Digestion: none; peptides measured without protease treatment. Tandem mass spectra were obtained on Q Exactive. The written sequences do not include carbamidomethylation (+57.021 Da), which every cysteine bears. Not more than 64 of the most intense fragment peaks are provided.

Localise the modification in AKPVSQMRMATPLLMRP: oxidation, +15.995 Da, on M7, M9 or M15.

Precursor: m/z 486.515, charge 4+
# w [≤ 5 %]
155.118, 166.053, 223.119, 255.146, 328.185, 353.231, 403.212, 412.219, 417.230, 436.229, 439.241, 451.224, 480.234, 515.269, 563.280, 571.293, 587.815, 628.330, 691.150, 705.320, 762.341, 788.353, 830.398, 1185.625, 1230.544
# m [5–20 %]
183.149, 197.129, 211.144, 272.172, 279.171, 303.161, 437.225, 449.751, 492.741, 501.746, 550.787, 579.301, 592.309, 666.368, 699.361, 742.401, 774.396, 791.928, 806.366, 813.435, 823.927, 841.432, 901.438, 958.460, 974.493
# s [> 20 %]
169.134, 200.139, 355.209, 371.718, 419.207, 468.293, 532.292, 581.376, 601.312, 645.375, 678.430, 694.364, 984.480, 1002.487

With the modification on M15 there is a fit to y3 at 419.207, y4 at 532.292 and b11^2 at 601.312; with it on M9 there is not. The ions y3 at 419.207, y4 at 532.292 and b11^2 at 601.312 fit M15 and not M7. The peptide is AKPVSQMRMATPLLM(ox)RP, with the modification on M15.

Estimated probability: 0.99
Peak identities: 200.14 [b2], 255.15 [y2-NH3], 272.17 [y2], 355.21 [y3-CH4SO], 371.72 [y6^2], 412.22 [PVSQ internal], 417.23 [LM(ox)R internal], 419.21 [y3], 449.75 [b8^2], 468.29 [y4-CH4SO], 515.27 [b9^2], 532.29 [y4], 550.79 [b10^2], 581.38 [y5-CH4SO], 592.31 [b11-H2O^2], 601.31 [b11^2], 645.38 [y5], 678.43 [y6-CH4SO], 699.36 [PVSQMR internal], 742.40 [y13-CH4SO^2], 774.40 [y13^2], 791.93 [y14-CH4SO^2], 823.93 [y14^2]